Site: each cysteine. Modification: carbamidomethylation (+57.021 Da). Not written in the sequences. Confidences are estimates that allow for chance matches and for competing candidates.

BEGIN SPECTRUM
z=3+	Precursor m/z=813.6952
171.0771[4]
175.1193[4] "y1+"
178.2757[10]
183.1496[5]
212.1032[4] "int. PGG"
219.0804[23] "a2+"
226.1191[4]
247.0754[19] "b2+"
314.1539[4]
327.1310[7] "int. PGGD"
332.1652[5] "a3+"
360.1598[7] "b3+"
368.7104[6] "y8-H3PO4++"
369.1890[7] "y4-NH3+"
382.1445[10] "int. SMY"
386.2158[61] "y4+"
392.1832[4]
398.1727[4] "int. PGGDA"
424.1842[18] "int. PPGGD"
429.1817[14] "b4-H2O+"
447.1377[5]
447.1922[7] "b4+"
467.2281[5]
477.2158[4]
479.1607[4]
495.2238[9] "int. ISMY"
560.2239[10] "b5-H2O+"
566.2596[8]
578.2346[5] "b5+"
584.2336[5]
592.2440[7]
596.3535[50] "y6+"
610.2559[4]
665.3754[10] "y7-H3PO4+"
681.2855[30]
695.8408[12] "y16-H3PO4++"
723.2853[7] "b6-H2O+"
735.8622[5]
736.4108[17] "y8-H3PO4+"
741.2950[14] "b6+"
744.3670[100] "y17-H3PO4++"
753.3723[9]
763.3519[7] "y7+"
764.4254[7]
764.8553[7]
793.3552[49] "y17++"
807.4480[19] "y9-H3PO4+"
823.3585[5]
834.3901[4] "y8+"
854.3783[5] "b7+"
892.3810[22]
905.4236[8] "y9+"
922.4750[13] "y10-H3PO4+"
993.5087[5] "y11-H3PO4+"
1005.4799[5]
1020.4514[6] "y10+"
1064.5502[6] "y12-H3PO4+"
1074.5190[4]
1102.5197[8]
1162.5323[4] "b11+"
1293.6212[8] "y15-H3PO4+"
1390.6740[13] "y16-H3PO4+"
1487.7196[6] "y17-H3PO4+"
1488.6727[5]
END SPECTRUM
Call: DMISMYLPPGGDAADAAS[Phospho]PLPGGR
ID confidence: 0.99
Could also be: none close
Theoretical neutral mass: 2438.0647 Da
Matched intensity: 77%
Cleavages seen: 14 of 23

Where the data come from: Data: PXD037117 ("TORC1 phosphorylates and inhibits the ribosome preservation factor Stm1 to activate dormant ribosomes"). Species listed for the study: Saccharomyces cerevisiae and Homo sapiens. Experimental condition: extract: phosphopeptides (Fe(III)-IMAC enrichment). The instrument was Orbitrap Fusion Lumos.